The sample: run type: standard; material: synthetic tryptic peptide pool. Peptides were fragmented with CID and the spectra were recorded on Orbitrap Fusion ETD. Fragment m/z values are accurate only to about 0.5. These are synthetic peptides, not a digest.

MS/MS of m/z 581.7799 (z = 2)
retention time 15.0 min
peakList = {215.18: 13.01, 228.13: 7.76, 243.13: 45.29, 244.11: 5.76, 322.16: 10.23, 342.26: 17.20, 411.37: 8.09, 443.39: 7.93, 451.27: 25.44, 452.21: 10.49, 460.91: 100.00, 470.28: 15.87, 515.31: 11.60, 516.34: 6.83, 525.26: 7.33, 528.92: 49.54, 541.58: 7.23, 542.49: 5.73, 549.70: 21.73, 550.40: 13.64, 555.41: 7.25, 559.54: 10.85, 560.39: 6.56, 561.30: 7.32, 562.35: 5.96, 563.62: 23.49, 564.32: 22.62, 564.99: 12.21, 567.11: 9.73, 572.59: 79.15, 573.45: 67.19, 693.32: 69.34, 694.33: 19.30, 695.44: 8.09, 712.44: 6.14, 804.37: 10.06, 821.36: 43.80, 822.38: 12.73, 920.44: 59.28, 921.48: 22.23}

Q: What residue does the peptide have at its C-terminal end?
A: Arginine, symbol R.

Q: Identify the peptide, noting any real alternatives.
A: IEVQNQEM[+15.9949]R
Match confidence: very strong

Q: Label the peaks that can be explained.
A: 215.18: a2; 243.13: b2; 322.16: y2; 342.26: b3; 411.37: y6 2+; 451.27: y3; 452.21: y3 isotope; 460.91: y7 2+; 470.28: b4; 525.26: y8 2+; 561.30: y4-H2O; 572.59: p-H2O 2+; 693.32: y5; 712.44: b6; 804.37: y6-NH3; 821.36: y6; 822.38: y6 isotope; 920.44: y7; 921.48: y7 isotope

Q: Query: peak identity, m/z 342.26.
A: What appears at m/z 342.26 is b3, namely the first 3 residues (IEV), charge 1+.

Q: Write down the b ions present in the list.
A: b2, b3, b4 and b6.

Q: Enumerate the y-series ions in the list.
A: y2, y3, y5, y6, y7 and y8.